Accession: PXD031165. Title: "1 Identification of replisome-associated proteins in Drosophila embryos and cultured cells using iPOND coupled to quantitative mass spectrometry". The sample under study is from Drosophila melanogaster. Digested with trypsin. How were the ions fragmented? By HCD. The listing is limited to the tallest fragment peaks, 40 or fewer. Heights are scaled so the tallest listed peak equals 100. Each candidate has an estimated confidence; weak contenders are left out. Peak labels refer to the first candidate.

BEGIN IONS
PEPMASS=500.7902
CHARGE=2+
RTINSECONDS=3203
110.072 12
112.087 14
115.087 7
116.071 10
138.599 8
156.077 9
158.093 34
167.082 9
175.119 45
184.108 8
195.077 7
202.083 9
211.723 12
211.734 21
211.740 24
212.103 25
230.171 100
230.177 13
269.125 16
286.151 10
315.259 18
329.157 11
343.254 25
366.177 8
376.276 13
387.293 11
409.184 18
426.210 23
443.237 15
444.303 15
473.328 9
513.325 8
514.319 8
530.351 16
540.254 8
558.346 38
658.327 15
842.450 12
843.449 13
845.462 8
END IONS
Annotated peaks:
175.119: y(1)
443.237: y(4)
658.327: y(6)
343.254: b(1)
444.303: b(2)
558.346: b(3)
158.093: y(1)-NH3
329.157: y(3)-NH3
426.210: y(4)-NH3
540.254: y(5)-NH3
315.259: a(1)
530.351: a(3)
269.125: internal PNG
112.087: imm(R-NH3)
230.171: tag ion
Peptide: (+229.16)-LTNPNGR (strong)
Modified residues: a TMT 6/10/11-plex tag on the N-terminus
Explained intensity: 57%
Bonds covered: 4 of 6
Observed mass: 999.566 Da
Order not fixed by the main ion series: P4-G6